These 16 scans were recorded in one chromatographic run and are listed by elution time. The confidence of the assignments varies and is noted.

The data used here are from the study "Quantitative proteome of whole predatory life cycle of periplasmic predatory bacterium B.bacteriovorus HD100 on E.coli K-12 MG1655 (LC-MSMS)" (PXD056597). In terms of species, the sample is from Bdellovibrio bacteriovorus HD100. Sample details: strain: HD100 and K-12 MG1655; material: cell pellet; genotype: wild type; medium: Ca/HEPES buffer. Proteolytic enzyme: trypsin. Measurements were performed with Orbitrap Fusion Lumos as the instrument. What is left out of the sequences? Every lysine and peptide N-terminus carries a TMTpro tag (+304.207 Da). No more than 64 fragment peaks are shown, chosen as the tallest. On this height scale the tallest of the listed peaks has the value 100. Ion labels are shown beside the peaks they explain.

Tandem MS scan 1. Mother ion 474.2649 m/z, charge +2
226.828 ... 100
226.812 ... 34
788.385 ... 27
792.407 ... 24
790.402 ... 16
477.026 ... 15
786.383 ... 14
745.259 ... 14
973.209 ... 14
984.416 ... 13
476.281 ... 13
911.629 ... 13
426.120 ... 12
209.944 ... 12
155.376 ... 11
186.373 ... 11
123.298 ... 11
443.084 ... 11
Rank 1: unassigned

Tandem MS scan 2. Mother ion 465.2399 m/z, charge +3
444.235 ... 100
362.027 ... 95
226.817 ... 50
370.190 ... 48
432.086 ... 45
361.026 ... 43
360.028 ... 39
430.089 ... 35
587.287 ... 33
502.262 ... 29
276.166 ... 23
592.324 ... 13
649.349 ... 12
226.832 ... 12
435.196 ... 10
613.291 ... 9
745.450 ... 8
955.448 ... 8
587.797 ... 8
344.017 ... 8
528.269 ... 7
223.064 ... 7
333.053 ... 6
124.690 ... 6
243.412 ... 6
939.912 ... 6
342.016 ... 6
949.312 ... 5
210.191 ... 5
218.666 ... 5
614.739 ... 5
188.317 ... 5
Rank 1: unknown

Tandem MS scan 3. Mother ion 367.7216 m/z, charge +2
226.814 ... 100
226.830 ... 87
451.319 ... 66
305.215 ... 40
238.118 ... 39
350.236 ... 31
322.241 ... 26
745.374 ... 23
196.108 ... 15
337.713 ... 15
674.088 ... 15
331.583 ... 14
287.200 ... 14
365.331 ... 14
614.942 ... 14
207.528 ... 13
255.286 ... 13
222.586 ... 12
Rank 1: unknown

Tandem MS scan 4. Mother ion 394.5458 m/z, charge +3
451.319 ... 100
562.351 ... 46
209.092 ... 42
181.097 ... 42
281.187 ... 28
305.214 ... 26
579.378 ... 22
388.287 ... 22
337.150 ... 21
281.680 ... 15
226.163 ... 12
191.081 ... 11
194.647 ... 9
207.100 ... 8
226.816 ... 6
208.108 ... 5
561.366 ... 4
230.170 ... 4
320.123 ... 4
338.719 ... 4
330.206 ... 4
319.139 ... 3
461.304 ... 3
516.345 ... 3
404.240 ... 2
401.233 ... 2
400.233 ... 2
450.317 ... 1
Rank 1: unknown

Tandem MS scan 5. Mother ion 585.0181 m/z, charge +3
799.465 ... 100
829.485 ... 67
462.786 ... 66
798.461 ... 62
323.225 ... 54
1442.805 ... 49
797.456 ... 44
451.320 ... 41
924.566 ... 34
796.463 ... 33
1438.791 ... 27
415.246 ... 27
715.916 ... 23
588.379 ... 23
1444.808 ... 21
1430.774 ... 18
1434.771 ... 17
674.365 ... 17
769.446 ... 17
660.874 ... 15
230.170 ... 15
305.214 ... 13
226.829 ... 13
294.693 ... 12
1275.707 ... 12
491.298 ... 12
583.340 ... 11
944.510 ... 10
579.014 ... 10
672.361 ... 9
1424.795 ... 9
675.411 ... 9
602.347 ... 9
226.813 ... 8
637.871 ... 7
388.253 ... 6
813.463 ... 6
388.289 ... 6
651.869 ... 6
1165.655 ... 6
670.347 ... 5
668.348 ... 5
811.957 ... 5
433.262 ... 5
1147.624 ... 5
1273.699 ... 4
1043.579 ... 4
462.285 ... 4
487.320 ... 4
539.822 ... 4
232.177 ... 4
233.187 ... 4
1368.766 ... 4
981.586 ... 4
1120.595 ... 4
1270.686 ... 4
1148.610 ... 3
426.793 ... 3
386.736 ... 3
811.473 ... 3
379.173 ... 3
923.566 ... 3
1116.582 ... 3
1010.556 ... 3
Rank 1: no confident match

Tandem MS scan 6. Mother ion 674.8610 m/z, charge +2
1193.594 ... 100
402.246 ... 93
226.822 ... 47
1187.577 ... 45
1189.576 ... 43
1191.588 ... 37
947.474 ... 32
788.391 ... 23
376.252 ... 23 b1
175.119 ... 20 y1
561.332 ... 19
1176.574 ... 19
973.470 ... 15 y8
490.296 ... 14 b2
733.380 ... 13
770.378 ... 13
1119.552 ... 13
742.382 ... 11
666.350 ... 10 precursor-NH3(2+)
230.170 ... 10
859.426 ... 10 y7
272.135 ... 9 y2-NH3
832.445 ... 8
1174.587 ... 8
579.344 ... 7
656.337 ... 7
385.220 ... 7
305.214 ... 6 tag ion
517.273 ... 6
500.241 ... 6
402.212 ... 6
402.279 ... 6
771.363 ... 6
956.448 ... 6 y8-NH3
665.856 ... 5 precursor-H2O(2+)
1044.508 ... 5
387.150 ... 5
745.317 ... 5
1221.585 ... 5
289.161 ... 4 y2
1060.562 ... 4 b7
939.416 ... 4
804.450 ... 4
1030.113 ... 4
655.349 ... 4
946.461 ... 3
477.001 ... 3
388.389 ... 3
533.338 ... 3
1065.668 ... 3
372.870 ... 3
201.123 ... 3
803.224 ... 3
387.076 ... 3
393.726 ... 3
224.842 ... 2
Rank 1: ANLVDENNR (prob. 55%)

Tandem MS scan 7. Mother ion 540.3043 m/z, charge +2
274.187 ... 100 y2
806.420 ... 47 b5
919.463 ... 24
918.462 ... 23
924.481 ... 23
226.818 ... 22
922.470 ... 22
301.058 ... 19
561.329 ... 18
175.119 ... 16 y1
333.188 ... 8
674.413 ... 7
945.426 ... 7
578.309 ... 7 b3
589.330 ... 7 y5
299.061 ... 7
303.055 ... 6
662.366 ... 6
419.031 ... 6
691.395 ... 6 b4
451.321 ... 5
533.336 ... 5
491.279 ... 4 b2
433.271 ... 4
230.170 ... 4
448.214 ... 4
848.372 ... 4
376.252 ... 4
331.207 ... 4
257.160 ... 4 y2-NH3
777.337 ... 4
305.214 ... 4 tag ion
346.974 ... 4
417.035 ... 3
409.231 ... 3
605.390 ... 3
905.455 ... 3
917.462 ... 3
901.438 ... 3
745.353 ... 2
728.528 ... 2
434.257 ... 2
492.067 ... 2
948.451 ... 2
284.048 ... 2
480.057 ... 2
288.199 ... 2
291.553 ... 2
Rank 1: GESLDVR (prob. 55%)

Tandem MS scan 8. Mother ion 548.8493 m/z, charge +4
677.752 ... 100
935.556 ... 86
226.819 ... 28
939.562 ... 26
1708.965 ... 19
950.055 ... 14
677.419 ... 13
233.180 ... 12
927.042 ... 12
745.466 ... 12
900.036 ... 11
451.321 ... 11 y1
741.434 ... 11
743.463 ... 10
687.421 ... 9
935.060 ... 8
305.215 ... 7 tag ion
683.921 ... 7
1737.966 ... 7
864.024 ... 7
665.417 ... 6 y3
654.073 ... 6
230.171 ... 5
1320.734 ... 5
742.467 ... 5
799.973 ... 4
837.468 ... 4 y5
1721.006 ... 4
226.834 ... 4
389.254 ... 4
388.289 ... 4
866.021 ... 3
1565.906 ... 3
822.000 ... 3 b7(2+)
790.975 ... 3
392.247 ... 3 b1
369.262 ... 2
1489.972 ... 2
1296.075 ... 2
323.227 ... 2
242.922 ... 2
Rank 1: SVKKGDDVK (prob. 85%)

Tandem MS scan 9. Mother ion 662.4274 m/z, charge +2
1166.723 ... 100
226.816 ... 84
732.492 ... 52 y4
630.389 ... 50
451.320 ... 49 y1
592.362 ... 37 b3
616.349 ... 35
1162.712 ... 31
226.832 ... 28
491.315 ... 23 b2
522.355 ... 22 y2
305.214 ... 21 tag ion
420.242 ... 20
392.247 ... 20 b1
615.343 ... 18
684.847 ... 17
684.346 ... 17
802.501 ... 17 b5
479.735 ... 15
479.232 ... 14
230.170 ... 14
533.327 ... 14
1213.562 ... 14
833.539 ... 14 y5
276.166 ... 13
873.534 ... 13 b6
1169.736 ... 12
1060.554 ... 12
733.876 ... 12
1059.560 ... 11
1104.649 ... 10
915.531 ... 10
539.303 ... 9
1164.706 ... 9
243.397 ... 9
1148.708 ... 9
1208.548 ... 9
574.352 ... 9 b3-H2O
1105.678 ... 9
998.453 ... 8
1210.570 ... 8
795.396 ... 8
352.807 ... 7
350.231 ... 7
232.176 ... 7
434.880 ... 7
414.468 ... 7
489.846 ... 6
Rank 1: SVTPLAK (prob. 65%)

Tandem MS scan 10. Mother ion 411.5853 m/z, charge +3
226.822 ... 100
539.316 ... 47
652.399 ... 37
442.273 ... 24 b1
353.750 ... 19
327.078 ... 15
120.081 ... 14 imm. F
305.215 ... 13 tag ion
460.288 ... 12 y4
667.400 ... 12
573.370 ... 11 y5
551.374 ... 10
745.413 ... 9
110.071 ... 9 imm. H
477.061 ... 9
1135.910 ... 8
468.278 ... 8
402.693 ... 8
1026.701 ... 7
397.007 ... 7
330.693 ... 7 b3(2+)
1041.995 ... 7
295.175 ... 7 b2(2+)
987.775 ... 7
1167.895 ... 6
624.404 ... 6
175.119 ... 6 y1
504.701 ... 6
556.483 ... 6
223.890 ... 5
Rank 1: HFALATIR (prob. 85%)

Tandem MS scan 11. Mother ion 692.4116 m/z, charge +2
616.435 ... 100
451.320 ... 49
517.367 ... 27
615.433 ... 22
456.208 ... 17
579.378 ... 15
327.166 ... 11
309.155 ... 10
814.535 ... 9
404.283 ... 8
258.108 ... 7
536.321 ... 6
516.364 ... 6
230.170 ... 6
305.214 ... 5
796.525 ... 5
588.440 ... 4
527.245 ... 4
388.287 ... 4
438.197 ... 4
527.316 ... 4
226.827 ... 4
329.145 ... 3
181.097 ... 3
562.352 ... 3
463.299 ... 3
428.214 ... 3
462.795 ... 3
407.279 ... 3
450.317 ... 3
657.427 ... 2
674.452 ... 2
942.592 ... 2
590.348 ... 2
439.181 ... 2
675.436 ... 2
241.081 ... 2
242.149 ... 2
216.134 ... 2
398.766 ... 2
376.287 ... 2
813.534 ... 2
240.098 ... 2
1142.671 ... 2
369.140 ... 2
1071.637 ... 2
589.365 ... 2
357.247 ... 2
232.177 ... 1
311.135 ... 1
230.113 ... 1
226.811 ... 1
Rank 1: no reliable match

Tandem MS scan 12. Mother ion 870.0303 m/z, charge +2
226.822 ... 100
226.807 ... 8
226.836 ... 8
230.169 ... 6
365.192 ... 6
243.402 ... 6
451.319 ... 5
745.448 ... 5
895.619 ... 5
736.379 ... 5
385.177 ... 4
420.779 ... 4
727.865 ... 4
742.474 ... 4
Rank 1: no confident match

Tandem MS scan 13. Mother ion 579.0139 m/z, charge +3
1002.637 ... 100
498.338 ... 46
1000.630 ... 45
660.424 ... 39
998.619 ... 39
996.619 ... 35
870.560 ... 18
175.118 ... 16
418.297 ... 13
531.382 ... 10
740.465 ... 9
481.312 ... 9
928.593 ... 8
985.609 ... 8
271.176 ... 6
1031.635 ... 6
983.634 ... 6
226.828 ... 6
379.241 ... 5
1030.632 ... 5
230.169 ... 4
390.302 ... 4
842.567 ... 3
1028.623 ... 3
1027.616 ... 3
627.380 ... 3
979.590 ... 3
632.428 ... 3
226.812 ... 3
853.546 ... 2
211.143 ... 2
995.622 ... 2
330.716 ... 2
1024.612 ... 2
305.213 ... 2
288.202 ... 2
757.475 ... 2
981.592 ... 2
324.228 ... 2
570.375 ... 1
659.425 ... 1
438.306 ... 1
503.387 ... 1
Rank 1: unidentified

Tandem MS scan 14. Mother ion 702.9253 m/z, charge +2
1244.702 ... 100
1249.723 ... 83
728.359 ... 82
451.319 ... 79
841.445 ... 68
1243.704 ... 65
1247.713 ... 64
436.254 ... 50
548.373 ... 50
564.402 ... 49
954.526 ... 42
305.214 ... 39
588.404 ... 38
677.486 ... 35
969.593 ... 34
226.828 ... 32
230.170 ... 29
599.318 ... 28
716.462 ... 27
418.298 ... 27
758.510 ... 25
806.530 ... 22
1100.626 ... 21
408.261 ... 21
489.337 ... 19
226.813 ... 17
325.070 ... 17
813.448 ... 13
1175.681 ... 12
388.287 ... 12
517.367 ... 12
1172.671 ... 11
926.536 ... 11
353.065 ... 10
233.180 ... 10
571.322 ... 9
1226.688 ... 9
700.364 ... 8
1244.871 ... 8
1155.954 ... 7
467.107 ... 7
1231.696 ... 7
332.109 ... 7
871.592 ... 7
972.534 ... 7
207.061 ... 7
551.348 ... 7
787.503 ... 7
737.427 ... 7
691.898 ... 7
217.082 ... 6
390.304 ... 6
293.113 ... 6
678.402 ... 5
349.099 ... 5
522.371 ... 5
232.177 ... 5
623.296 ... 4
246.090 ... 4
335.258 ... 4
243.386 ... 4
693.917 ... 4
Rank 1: no reliable match

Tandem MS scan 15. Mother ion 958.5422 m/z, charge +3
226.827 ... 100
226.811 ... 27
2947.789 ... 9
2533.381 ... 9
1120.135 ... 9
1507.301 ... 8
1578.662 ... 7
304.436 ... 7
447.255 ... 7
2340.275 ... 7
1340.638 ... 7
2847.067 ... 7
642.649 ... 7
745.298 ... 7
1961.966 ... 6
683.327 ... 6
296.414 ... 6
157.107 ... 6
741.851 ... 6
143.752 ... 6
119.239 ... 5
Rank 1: no confident match

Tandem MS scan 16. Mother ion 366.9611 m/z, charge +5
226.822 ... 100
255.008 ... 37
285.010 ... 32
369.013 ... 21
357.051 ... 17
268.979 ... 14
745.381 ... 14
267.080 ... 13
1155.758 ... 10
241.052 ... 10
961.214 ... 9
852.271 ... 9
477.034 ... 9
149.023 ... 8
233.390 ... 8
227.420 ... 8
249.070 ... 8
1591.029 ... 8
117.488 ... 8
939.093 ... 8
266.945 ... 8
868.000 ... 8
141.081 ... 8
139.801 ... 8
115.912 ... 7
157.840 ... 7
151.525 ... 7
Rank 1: not identified